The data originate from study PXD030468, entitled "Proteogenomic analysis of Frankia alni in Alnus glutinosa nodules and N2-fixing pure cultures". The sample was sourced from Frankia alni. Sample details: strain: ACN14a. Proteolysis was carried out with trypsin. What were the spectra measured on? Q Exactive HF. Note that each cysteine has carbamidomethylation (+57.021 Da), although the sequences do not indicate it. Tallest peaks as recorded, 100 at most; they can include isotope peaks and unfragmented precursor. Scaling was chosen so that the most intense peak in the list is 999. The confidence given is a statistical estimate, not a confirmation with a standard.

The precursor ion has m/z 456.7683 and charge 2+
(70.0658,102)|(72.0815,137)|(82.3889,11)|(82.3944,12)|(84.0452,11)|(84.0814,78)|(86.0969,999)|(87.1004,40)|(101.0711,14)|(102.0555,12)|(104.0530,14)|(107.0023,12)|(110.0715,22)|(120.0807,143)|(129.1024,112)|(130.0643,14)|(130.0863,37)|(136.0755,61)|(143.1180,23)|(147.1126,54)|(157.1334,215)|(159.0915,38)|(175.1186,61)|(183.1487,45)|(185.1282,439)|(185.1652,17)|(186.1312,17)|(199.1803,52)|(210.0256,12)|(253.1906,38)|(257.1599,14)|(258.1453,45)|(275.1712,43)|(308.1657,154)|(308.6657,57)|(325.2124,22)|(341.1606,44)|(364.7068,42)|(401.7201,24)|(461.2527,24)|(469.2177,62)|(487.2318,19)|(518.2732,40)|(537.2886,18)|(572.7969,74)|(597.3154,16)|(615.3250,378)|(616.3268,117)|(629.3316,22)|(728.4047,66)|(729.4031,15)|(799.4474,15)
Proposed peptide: LALPGWQK - confident
PTMs: none
Formula: C44H69N11O10
Mass error: -0.9 ppm
Matched intensity: 79%
Bond coverage: 7 of 7
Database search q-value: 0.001
Precursor neutral mass: 911.522 Da
Explained peaks:
70.0658: immonium P
84.0452: immonium Q-NH3
84.0814: immonium K-NH3
86.0969: immonium L/I
87.1004: immonium L/I isotope
101.0711: immonium Q
129.1024: y1-H2O
130.0863: y1-NH3
147.1126: y1
157.1334: a2
159.0915: immonium W
185.1282: b2
186.1312: b2 isotope
257.1599: y2-H2O
258.1453: y2-NH3
275.1712: y2
308.1657: y5++
308.6657: y5++ isotope
341.1606: internal PGW
364.7068: y6++
461.2527: y3
469.2177: internal PGWQ
518.2732: y4
615.3250: y5
616.3268: y5 isotope
728.4047: y6
729.4031: y6 isotope
799.4474: y7